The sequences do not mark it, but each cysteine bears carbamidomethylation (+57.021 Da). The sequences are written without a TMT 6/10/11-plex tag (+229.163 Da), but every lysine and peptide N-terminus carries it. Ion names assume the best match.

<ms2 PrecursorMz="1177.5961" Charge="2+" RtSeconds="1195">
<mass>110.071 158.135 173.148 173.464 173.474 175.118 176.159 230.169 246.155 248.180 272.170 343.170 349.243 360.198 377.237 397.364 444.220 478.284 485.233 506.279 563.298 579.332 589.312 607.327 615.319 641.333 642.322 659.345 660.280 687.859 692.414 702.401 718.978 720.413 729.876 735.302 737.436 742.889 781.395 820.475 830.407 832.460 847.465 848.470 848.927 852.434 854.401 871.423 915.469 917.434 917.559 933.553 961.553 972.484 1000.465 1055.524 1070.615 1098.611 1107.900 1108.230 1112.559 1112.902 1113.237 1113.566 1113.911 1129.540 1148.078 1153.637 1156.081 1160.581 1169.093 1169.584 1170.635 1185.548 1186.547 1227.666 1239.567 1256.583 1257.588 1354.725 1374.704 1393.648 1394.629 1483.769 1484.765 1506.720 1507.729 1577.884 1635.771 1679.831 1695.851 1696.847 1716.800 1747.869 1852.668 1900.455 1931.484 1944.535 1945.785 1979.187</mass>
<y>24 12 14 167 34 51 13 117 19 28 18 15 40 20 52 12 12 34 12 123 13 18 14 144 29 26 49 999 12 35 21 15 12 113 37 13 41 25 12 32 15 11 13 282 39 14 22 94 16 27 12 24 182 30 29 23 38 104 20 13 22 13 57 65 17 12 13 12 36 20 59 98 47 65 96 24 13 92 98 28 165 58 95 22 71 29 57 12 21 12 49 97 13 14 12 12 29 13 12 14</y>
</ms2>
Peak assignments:
110.071 → imm H
175.118 → y1
230.169 → intact tag
246.155 → y2
343.170 → y3-NH3
349.243 → a1
360.198 → y3
377.237 → b1
444.220 → y4-NH3
478.284 → a2
485.233 → int(PTTNA)
506.279 → b2
579.332 → a3
589.312 → b3-H2O
607.327 → b3
641.333 → y6-H2O
642.322 → y6-NH3
659.345 → y6
692.414 → a4
702.401 → b4-H2O
720.413 → b4
820.475 → a5
848.470 → b5
854.401 → y8-NH3
871.423 → y8
933.553 → a6
961.553 → b6
1000.465 → y9
1070.615 → a7
1098.611 → b7
1169.093 → precursor-NH3^2
1185.548 → y11
1239.567 → y12-NH3
1256.583 → y12
1257.588 → y12+i
1354.725 → b10
1393.648 → y13
1483.769 → b11
1506.720 → y14
1695.851 → b13
1696.847 → b13+i
1747.869 → y16
Call: FETLQLHAGQEPDPTTNAR
Match confidence: 0.99
Next best: none in contention
Modified residues: only the fixed ones | Monoisotopic mass: 2353.1865 Da | Error: -3.8 ppm | Explained intensity: 65% | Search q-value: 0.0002 | Taxon: Chaetomium thermophilum | Precursor neutral mass: 2353.178 Da

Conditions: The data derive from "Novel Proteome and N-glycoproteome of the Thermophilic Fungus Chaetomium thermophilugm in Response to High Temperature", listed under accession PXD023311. The sample originates from Thermochaetoides thermophila. Sample conditions: strain: CGMCC 3.17990; material: mycelium; medium: CCM medium; time: 3 days growth; temperature: 30, 50 and 55 °C mixed in one TMT set; fraction: 14. Enzyme used for proteolysis: trypsin. Instrument = Q Exactive Plus; fragmentation = HCD.